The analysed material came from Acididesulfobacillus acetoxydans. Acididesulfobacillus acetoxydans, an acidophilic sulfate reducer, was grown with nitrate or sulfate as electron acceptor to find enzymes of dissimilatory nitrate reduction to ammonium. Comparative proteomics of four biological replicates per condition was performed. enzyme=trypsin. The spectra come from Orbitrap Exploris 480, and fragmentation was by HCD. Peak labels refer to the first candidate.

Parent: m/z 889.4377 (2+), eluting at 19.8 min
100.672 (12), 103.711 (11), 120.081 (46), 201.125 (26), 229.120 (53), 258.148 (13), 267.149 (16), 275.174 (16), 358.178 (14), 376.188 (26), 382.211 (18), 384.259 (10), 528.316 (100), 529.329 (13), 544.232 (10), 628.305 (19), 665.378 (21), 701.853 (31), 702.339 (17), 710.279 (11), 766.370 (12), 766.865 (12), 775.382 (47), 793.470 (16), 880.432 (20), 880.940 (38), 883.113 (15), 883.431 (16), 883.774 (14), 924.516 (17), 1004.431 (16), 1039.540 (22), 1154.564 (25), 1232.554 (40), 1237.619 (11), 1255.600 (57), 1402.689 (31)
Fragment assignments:
275.174 → y2 +QK
528.316 → y5 +PGV
665.378 → y6 +H
793.470 → y7 +K
924.516 → y8 +M
1039.540 → y9 +D
1154.564 → y10 +D
1255.600 → y11 +T
628.305 → y11++
1402.689 → y12 +F
701.853 → y12++
775.382 → y13++ +F
229.120 → b2 +EV
376.188 → b3 +F
258.148 → y2-NH3
1237.619 → y11-H2O
766.370 → y13-H2O++
766.865 → y13-NH3++
358.178 → b3-H2O
1232.554 → b10-H2O
201.125 → a2
880.432 → precursor-H2O++
880.940 → precursor-NH3++
382.211 → int PGVQ
120.081 → F immonium
Leading candidate: EVFFTDDMKHPGVQK (prob. 99%)
PTMs: none | Monoisotopic mass: 1776.8505 Da | Precursor mass error: +5.8 ppm | Explained intensity: 82% | Cleavages seen: 10 of 14 | Measured neutral mass: 1776.861 Da